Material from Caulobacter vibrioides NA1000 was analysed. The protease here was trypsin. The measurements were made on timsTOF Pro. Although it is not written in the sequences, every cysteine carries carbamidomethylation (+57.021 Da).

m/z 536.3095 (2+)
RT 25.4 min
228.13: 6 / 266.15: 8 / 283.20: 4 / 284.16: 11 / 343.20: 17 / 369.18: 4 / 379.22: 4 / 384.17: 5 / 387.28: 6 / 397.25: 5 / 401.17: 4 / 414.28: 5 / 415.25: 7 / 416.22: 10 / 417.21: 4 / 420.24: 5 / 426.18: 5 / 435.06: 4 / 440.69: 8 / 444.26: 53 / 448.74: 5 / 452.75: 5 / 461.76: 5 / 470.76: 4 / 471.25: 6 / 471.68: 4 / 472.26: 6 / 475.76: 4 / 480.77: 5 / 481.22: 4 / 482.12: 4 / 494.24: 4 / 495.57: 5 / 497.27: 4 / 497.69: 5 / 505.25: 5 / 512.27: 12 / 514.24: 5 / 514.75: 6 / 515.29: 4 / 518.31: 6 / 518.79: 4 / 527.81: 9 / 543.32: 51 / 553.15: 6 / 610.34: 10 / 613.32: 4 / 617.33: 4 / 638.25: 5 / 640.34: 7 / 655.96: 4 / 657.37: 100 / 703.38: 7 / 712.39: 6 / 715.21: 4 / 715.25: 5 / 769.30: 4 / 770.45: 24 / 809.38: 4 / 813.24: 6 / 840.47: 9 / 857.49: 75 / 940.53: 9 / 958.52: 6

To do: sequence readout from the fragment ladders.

The precursor ion (m/z 536.3095, charge 2+) has a neutral mass of 1070.604 Da.

Beginning at water plus a proton (19.018), read the y ions from the C-terminus:
y 343.20: +324.18 = a gap, left open
y 444.26: +101.06 = T
y 543.32: +99.06 = V
y 657.37: +114.05 = N
y 770.45: +113.08 = L/I
y 857.49: +87.04 = S
y 958.52: +101.03 = T
Gap from the last y ion to MH+: 113.09 = L/I

That gives LTSLNVT[gap 324.18]; these steps do not settle the rest. Any L could be I.

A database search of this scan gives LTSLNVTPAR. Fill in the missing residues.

324.18 Da is PAR, whose residues add up to 324.191.
Calculated mass 1070.608 Da; observed 1070.604 Da.

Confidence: 99%
Peaks accounted for: 284.16 = b3-18, 343.20 = y3, 397.25 = b4-18, 415.25 = b4, 420.24 = y8-18^2, 444.26 = y4, 470.76 = y9-18^2, 471.25 = y9-17^2, 512.27 = b5-17, 543.32 = y5, 640.34 = y6-17, 657.37 = y6, 712.39 = b7-17, 770.45 = y7, 840.47 = y8-17, 857.49 = y8, 940.53 = y9-18, 958.52 = y9